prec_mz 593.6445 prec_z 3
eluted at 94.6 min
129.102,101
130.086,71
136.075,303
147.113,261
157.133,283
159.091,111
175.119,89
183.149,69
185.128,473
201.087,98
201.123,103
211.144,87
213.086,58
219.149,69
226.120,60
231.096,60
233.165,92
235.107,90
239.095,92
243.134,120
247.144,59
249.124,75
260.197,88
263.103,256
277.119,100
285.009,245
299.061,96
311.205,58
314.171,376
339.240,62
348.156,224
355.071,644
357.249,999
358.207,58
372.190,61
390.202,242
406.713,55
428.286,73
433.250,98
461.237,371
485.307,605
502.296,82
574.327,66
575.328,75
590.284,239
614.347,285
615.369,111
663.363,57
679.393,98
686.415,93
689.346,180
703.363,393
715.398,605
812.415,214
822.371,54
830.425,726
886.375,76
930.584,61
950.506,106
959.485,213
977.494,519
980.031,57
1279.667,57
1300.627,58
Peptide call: LAEFIEVFDTEGAPLK
P(correct): 0.99
Modifications: none
Theoretical neutral mass: 1777.9138 Da
Matched intensity: 72%
Bond coverage: 14 of 15
Protein: DUF4910 domain-containing protein (Pden_0089, A1AY62)
Position in protein: 340-355
Observed mass: 1777.912 Da
Matched peaks: y1-H2O 129.10; y1-NH3 130.09; y1 147.11; a2 157.13; internal PL-CO 183.15; b2 185.13; internal AE 201.09; internal PL 211.14; internal TE-H2O 213.09; internal VF-CO 219.15; internal GAP 226.12; internal TE 231.10; internal FD-CO 235.11; internal IE 243.13; internal VF 247.14; internal EF-CO 249.12; y2 260.20; internal FD 263.10; internal EF 277.12; b3 314.17; y3-H2O 339.24; internal AEF 348.16; y3 357.25; internal EFI-H2O 372.19; internal EFI 390.20; y8-H2O++ 406.71; y4 428.29; b4 461.24; y5 485.31; b5 574.33; y6 614.35; b6 703.36; y7 715.40; y8-H2O 812.42; y8 830.43; y9-H2O 959.49; y9 977.49

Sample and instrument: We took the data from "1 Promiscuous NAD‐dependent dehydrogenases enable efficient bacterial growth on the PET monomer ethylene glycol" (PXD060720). In terms of species, the sample is from Paracoccus denitrificans SD1. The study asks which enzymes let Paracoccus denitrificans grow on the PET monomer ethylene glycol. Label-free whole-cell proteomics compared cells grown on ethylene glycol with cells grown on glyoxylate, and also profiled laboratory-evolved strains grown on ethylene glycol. Sample details: material: cells. Proteolysis was carried out with trypsin. The mass spectrometer used was Orbitrap Exploris 480, with HCD as the fragmentation method.